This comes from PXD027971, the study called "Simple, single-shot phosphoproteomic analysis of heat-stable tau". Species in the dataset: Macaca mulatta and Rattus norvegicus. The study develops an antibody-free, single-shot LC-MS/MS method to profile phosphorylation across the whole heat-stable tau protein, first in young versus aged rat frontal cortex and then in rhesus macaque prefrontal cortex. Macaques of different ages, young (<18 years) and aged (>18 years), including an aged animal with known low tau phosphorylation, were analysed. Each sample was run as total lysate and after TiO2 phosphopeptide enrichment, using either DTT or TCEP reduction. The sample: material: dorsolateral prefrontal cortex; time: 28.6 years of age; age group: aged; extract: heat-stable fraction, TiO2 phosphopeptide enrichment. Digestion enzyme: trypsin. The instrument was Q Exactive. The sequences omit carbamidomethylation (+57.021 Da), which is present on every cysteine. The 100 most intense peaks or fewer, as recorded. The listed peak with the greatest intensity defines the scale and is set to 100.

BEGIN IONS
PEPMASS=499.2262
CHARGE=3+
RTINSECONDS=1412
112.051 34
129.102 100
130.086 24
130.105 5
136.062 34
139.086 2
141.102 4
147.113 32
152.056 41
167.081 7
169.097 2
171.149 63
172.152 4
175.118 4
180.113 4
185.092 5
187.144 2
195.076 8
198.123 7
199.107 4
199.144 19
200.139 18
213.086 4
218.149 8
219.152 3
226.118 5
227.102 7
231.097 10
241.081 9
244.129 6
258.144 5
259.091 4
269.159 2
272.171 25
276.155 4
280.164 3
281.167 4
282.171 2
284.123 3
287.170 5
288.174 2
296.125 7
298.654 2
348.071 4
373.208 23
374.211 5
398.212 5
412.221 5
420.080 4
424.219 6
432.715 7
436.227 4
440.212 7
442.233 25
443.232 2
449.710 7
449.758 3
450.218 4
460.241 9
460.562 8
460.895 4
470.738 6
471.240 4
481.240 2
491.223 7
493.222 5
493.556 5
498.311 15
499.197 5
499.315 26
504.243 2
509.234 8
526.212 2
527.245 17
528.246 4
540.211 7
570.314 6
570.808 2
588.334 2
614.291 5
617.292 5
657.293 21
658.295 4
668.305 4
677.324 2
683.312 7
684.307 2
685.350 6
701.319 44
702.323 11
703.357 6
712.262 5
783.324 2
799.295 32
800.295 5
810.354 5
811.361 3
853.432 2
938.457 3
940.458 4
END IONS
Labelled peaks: [(129.102, "y1-H2O"), (130.086, "y1-NH3"), (130.105, "y1-H2O isotope"), (147.113, "y1"), (231.097, "a2"), (241.081, "b2-H2O"), (258.144, "y2-H2O"), (259.091, "b2"), (276.155, "y2"), (284.123, "int PAD"), (373.208, "y3"), (374.211, "y3 isotope"), (412.221, "int PADK"), (436.227, "y8^2"), (440.212, "b4-H2O"), (442.233, "y4-H2O"), (443.232, "y4-H2O isotope"), (460.241, "y4"), (470.738, "y9-H3PO4^2"), (471.240, "y9-H3PO4^2 isotope"), (493.222, "precursor-H2O^3"), (493.556, "precursor-H2O^3 isotope"), (527.245, "b5-H3PO4"), (528.246, "b5-H3PO4 isotope"), (588.334, "y5"), (685.350, "y6-H2O"), (703.357, "y6"), (810.354, "b8-H3PO4"), (811.361, "b8-H3PO4 isotope"), (853.432, "y8-H2O"), (938.457, "b9-H3PO4")]
Proposed peptides: {"EEAKS(ph)PADKSPEK": "95%"}
Calculated mass: 1494.6603 Da
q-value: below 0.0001
Observed mass: 1494.657 Da